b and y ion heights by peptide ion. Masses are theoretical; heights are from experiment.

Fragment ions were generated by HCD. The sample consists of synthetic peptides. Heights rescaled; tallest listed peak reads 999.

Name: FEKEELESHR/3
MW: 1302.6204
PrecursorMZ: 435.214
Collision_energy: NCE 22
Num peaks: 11
200.109 250 y3++
277.118 250 b2
321.172 125 y5++
388.695 125 b6++
399.210 749 y3
453.216 125 b7++
514.262 999 y8++
528.253 624 y4
578.783 500 y9++
663.298 375 b5
776.383 125 b6

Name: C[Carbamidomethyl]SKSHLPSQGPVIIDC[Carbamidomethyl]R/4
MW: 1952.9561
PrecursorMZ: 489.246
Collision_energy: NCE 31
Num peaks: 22
175.119 80 y1
248.070 40 b2
282.134 90 y4++
335.150 999 y2
338.676 40 y5++
357.174 40 b6++
361.506 20 b10+++
449.216 40 b8++
450.177 549 y3
513.245 70 b9++
541.756 889 b10++
563.261 859 y4
590.282 140 b11++
600.256 40 b5
639.817 470 b12++
676.345 470 y5
677.861 370 y12++
696.359 60 b13++
713.340 220 b6
775.413 100 y6
1025.483 20 b9
1082.505 60 b10

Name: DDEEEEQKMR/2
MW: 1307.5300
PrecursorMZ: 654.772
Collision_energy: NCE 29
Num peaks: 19
175.119 340 y1
231.061 699 b2
306.159 410 y2
360.104 529 b3
410.703 130 y6++
434.254 300 y3
475.224 320 y7++
489.146 250 b4
539.745 909 y8++
562.313 480 y4
597.259 719 y9++
618.189 130 b5
691.356 709 y5
747.232 90 b6
820.398 999 y6
875.290 20 b7
949.441 719 y7
1078.483 230 y8
1134.426 80 b9

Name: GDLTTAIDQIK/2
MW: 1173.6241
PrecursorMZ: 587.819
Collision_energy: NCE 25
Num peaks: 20
147.113 100 y1
173.056 40 b2
260.197 50 y2
286.140 280 b3
387.187 360 b4
388.255 60 y3
394.729 20 y7++
445.253 70 y8++
488.235 50 b5
501.795 80 y9++
503.282 300 y4
559.272 100 b6
616.366 460 y5
672.356 30 b7
687.404 619 y6
788.451 999 y7
889.499 629 y8
915.442 10 b9
1002.583 40 y9
1028.526 20 b10

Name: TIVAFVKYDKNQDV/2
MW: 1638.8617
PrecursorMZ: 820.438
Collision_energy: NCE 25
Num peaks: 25
215.139 779 b2
314.207 500 b3
361.172 90 y3
385.245 380 b4
475.215 120 y4
532.313 240 b5
603.310 150 y5
628.320 80 y10++
631.381 180 b6
663.838 290 y11++
704.385 240 b12++
713.372 579 y12++
718.337 170 y6
761.899 999 b13++
769.914 100 y13++
881.400 350 y7
922.540 90 b8
1009.495 480 y8
1037.567 170 b9
1108.563 310 y9
1165.662 120 b10
1255.632 220 y10
1279.704 60 b11
1326.669 240 y11
1425.737 80 y12

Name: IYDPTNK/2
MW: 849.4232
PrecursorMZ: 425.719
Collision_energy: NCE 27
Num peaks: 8
147.113 10 y1
261.156 110 y2
277.155 110 b2
362.203 60 y3
392.182 60 b3
459.256 999 y4
574.283 589 y5
737.346 529 y6